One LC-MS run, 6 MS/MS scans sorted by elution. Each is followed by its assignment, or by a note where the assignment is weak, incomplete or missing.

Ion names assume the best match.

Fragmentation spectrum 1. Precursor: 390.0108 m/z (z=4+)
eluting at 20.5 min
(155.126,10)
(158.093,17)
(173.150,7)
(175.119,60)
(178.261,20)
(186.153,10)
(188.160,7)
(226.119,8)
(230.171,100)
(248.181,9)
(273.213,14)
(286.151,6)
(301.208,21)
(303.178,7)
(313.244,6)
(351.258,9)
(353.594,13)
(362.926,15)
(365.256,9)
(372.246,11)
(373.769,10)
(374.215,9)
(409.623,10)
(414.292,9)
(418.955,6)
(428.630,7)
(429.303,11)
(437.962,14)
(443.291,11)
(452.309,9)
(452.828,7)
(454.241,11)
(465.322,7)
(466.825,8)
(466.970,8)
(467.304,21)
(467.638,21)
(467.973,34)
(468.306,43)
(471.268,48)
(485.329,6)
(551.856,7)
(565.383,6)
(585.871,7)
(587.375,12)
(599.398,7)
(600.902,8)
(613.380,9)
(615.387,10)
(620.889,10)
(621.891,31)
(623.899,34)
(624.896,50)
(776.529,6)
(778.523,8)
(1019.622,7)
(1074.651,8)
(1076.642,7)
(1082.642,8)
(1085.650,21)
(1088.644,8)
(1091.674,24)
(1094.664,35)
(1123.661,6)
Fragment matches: y(1) +R at 175.119, y(3) +GA at 303.178, y(4) +A at 374.215, y(5) +P at 471.268, b(1) +(+229.16)-A at 301.208, b(2) +A at 372.246, b(3)++ +K(+229.16) at 365.256, b(4)+++ +K(+229.16) at 362.926, b(6)+++ +PA at 418.955, b(7)+++ +G at 437.962, y(1)-NH3 at 158.093, y(3)-NH3 at 286.151, y(5)-NH3 at 454.241, a(1) at 273.213, PAG internal at 226.119, cleaved tag at 230.171
Proposed sequence: (+229.16)-AAK(+229.16)K(+229.16)PAGAR, very high, 99%

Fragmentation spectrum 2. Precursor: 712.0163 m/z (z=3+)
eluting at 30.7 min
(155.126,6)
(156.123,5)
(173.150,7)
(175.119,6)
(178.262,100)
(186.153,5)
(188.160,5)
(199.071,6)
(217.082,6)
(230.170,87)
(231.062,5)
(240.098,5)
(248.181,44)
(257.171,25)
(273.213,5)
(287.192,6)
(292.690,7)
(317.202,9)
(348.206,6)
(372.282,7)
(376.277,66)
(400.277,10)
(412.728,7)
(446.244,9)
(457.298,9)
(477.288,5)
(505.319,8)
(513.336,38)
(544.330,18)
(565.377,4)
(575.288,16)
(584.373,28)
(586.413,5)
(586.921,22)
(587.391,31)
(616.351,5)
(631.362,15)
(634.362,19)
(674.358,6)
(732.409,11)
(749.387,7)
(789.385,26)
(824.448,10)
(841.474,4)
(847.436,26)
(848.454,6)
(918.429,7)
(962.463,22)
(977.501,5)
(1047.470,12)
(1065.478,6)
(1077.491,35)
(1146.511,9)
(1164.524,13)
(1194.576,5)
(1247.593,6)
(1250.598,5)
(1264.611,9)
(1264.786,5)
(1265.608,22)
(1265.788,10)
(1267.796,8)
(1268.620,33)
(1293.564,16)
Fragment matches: y(1) +K(+229.16) at 376.277, y(2) +H at 513.336, y(2)++ at 257.171, y(3) +A at 584.373, y(3)++ at 292.690, y(5) +QE at 841.474, b(1) +(+229.16)-G at 287.192, b(2) +L at 400.277, b(3) +G at 457.298, b(4) +S at 544.330, b(5) +S at 631.362, b(6) +T at 732.409, b(7) +D at 847.436, b(8) +D at 962.463, b(9) +D at 1077.491, b(10) +S at 1164.524, b(11) +E at 1293.564, y(4)-H2O++ at 348.206, y(5)-NH3 at 824.448, y(5)-NH3++ at 412.728, b(10)-H2O at 1146.511, a(2) at 372.282, cleaved tag at 230.170
Proposed sequence: (+229.16)-GLGSSTDDDSEQEAHK(+229.16), very high, 99%

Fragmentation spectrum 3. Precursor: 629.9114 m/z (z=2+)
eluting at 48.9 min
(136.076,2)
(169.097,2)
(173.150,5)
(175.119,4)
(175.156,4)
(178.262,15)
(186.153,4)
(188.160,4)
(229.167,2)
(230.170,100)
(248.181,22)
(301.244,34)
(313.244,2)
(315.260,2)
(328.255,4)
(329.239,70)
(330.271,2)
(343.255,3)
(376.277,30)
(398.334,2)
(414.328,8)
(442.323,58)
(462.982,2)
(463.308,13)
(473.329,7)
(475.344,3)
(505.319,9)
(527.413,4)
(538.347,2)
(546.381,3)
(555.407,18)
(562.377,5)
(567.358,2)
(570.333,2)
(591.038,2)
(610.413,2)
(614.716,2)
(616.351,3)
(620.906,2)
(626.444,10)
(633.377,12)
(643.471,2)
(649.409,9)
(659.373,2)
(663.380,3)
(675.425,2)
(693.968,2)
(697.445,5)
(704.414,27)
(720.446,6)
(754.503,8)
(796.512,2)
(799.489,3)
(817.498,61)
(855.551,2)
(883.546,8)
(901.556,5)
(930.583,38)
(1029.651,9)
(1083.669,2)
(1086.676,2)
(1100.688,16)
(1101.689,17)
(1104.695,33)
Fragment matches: y(1) +K(+229.16) at 376.277, y(2) +E at 505.319, y(3) +Q at 633.377, y(4) +A at 704.414, y(5) +I at 817.498, y(6) +L at 930.583, b(1) +(+229.16)-V at 329.239, b(2) +L at 442.323, b(3) +I at 555.407, b(4) +A at 626.444, b(5) +Q at 754.503, b(6) +E at 883.546, y(3)-NH3 at 616.351, y(5)-H2O at 799.489, a(1) at 301.244, a(2) at 414.328, a(3) at 527.413, a(6) at 855.551, prec-H2O++ at 620.906, cleaved tag at 230.170
Proposed sequence: (+229.16)-VLIAQEK(+229.16), moderate, 80%

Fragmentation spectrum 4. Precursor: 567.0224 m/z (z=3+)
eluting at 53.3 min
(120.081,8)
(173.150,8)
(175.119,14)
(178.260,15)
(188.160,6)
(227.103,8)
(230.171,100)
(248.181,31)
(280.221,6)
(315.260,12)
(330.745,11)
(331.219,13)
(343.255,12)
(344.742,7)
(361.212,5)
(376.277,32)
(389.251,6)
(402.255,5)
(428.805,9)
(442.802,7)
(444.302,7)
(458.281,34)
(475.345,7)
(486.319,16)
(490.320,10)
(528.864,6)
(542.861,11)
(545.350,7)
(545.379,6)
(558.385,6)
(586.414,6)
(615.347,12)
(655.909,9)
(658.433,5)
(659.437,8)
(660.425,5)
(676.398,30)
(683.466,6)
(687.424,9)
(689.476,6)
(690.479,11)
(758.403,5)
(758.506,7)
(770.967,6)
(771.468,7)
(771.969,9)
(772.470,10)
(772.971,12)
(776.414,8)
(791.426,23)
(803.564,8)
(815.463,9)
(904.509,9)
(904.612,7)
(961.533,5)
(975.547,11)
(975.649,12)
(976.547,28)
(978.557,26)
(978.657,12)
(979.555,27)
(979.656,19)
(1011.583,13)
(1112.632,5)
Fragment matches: y(1) +R at 175.119, y(3) +LT at 389.251, y(5) +PE at 615.347, y(7) +SL at 815.463, y(9) +PV at 1011.583, y(10) +T at 1112.632, b(2)++ +(+229.16)-K(+229.16)T at 344.742, b(4)++ +PV at 442.802, b(5)++ +S at 486.319, b(6)++ +L at 542.861, b(8)++ +PE at 655.909, cleaved tag at 230.171
Proposed sequence: (+229.16)-K(+229.16)TPVSLPELTR, high, 90%

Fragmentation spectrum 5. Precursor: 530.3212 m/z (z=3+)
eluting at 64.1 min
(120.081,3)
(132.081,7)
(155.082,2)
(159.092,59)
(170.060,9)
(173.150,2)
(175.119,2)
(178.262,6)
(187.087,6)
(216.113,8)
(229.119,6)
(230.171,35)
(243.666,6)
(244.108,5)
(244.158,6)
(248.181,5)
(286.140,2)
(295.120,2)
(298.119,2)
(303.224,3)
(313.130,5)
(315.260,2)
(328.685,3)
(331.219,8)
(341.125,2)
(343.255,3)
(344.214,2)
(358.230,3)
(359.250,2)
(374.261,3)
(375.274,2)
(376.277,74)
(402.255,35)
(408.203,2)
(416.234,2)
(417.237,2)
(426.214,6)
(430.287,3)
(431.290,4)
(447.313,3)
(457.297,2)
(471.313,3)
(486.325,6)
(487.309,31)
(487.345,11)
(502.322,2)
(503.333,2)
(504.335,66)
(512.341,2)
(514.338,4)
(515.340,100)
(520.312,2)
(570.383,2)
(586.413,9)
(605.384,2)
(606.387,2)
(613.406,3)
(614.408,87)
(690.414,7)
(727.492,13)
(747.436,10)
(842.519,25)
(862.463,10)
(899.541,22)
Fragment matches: y(1) +K(+229.16) at 376.277, y(2) +Q at 504.335, y(3) +W at 690.414, y(4) +G at 747.436, y(5) +D at 862.463, b(1) +(+229.16)-T at 331.219, b(2) +A at 402.255, b(3) +L at 515.340, b(4) +V at 614.408, b(5) +L at 727.492, b(6) +D at 842.519, b(7) +G at 899.541, y(1)-NH3 at 359.250, y(2)-H2O at 486.325, y(2)-NH3 at 487.309, y(2)-NH3++ at 244.158, a(1) at 303.224, a(2) at 374.261, a(3) at 487.345, a(4) at 586.413, GW-CO internal at 216.113, LD internal at 229.119, GW internal at 244.108, LDG internal at 286.140, W immonium at 159.092, cleaved tag at 230.171
Proposed sequence: (+229.16)-TALVLDGWQK(+229.16), very high, 99%

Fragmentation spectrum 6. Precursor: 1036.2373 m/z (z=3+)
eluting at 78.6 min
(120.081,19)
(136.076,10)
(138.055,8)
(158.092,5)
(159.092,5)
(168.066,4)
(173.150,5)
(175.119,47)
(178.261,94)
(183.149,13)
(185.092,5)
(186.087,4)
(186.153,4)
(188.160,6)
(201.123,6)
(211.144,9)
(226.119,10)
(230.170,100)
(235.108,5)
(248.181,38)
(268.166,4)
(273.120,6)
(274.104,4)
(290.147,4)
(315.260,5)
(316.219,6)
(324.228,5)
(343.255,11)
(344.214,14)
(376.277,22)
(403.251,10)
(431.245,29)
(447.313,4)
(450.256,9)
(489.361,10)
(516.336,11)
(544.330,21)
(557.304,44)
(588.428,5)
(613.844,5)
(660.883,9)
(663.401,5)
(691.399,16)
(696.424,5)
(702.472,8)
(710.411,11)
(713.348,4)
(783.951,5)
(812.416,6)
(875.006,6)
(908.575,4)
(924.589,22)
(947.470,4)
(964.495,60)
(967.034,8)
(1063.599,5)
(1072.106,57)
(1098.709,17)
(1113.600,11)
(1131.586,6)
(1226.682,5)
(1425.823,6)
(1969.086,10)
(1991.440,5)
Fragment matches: y(1) +R at 175.119, y(2) +D at 290.147, y(8) at 924.589, y(17)++ at 967.034, y(19)++ +PL at 1072.106, b(1) +(+229.16)-N at 344.214, b(2) +S at 431.245, b(3) +L at 544.330, b(4) +F at 691.399, b(7) +TGD at 964.495, y(1)-NH3 at 158.092, y(2)-NH3 at 273.120, y(12)-NH3 at 1425.823, y(19)-NH3++ at 1063.599, b(7)-NH3 at 947.470, b(19)-H2O++ at 1131.586, a(1) at 316.219, a(2) at 403.251, a(3) at 516.336, a(4) at 663.401, PLG internal at 268.166, TGD internal at 274.104, PLL internal at 324.228, F immonium at 120.081, cleaved tag at 230.170
Proposed sequence: (+229.16)-NSLFTGDPLGTGQFSFQRPLLVLVDR, high, 90%

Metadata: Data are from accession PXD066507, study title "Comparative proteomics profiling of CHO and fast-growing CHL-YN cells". The sample was obtained from Cricetulus griseus. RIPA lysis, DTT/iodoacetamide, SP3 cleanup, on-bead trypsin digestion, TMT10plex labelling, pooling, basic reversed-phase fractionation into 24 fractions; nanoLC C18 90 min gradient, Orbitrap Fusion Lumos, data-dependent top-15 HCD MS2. Experimental condition: tmt channels: CHO-K1-IgG cells, CHL-YN-IgG cells, lung tissue (triplicates); fraction: 24. The proteins had been digested by trypsin. Tandem mass spectra were obtained on Orbitrap Fusion Lumos by means of HCD fragmentation.